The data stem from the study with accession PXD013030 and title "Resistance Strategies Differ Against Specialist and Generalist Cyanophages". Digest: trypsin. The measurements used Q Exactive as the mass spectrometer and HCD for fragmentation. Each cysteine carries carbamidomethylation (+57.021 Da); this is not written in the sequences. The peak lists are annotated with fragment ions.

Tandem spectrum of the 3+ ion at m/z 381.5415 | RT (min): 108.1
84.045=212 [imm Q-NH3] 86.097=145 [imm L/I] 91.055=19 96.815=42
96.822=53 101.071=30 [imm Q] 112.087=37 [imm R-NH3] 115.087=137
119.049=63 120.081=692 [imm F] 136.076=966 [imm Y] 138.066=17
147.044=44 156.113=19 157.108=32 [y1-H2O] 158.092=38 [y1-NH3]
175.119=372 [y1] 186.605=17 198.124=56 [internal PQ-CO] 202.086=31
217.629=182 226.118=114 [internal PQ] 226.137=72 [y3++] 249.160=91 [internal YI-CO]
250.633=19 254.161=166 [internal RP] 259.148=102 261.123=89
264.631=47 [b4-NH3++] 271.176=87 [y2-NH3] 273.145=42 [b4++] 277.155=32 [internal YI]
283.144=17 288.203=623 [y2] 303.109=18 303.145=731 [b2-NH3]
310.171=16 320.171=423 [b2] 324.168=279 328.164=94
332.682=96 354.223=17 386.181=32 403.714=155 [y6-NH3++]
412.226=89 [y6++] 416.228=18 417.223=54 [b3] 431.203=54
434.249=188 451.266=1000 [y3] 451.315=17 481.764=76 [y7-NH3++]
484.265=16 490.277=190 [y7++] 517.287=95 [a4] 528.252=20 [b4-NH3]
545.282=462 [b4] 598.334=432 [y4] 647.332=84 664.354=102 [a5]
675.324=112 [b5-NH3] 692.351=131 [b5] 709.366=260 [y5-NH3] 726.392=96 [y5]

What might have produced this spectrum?
1) YRPQFYIR [firm]

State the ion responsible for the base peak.
The ion y3 accounts for m/z 451.266: the last 3 residues (YIR), charge 1+.

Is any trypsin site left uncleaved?
There are none.

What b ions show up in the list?
b2, b3, b4 and b5.